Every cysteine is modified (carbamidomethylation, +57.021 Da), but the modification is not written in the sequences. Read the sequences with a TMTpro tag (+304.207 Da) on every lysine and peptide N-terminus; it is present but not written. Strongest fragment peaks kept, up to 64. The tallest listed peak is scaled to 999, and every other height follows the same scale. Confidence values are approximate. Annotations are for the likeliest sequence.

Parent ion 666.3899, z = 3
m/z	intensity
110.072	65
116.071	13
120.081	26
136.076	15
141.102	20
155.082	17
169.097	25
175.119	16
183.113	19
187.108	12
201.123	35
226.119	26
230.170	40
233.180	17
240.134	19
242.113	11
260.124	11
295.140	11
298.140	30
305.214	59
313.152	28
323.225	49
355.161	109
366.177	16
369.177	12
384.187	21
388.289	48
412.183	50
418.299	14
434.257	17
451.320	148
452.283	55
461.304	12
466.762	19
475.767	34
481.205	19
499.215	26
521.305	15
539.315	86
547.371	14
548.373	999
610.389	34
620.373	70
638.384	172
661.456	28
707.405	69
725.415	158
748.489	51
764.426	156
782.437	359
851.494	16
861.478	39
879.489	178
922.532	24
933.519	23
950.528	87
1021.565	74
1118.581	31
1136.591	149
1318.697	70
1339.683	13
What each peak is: 451.320 [y1], 548.373 [y2], 661.456 [y3], 748.489 [y4], 452.283 [b1], 539.315 [b2], 638.384 [b3], 725.415 [b4], 782.437 [b5], 879.489 [b6], 950.528 [b7], 1021.565 [b8], 1136.591 [b9], 521.305 [b2-18], 620.373 [b3-18], 707.405 [b4-18], 764.426 [b5-18], 861.478 [b6-18], 1118.581 [b9-18], 1318.697 [b11-18], 610.389 [a3], 851.494 [a6], 922.532 [a7], 141.102 [internal-PA-28], 155.082 [internal-GP], 169.097 [internal-PA], 183.113 [internal-IS-18], 187.108 [internal-SV], 201.123 [internal-IS], 226.119 [internal-GPA], 240.134 [internal-PAA], 242.113 [internal-SGP], 313.152 [internal-SGPA], 355.161 [internal-PAAD], 120.081 [imm(F)], 305.214 [intact tag]
Leading candidate: FSVSGPAADISIPK, very strong
PTMs: only the fixed ones | Calculated mass: 1996.1490 Da | Cleavages seen: 13 of 13 | Source protein: Neuroblast differentiation-associated protein AHNAK-like (LOC103049786, A0A9F3QUL8) | Organism: Python bivittatus | Observed mass: 1996.148 Da | Order not fixed by the main ion series: none

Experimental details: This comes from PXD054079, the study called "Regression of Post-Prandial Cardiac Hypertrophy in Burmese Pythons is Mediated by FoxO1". Species: Python bivittatus. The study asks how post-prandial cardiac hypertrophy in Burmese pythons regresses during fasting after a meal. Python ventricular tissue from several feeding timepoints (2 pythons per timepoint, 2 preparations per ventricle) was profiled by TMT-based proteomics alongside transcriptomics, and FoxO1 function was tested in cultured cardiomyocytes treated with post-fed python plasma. Recorded for this sample: material: heart ventricle tissue; mixed: pooled feeding timepoints (TMT multiplex). The protease used was trypsin. The instrument used was Q Exactive HF-X. Peaks come from MaxQuant's processed lists, in which most multiply charged fragments are given as 1+.